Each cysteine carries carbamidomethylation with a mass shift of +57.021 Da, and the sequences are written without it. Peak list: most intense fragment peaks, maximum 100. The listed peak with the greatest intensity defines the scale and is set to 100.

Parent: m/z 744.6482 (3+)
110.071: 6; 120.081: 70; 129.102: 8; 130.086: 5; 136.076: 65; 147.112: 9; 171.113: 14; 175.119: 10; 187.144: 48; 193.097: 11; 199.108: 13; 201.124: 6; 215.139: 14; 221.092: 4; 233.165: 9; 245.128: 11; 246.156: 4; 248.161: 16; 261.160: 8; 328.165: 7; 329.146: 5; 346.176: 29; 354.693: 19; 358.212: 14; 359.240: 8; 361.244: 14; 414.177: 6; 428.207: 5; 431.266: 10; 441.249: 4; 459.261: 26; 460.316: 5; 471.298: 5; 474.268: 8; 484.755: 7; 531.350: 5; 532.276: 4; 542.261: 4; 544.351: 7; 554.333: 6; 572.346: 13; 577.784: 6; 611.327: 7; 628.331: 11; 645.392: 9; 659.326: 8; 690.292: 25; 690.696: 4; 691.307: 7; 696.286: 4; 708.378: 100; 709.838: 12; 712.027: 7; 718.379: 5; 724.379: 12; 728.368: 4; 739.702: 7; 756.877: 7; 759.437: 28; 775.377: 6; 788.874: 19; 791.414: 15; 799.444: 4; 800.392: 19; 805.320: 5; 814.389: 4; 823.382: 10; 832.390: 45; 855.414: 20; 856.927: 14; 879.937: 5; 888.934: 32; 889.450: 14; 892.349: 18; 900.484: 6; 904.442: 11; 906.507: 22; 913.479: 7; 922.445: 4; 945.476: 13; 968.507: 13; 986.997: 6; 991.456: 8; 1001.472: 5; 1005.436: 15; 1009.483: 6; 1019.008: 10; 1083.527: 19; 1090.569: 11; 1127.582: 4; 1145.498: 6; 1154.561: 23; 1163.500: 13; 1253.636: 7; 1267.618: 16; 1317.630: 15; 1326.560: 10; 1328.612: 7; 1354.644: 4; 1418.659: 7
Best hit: GYFDEEMNQILSDPDDDTK (0.90)
Modifications: none
Formula: C94H138N22O39S
Monoisotopic mass: 2230.9212 Da
Backbone bonds with an ion: 7 of 18
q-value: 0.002
Observed mass: 2230.923 Da
Fragment matches:
- 120.081: immonium F
- 129.102: y1-H2O
- 130.086: y1-NH3
- 136.076: immonium Y
- 147.112: y1
- 193.097: a2
- 221.092: b2
- 248.161: y2
- 690.292: y6
- 805.320: y7
- 892.349: y8
- 1005.436: y9

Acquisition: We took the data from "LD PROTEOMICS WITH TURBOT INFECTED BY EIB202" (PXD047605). In terms of species, the sample is from Scophthalmus maximus. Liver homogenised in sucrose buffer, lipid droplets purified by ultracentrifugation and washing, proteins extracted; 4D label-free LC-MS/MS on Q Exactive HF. The sample: material: liver lipid droplets; time: 48 hours post-injection; treatment: PBS injection (control). Proteolysis was carried out with trypsin. Fragmentation by HCD; spectra measured on Q Exactive HF.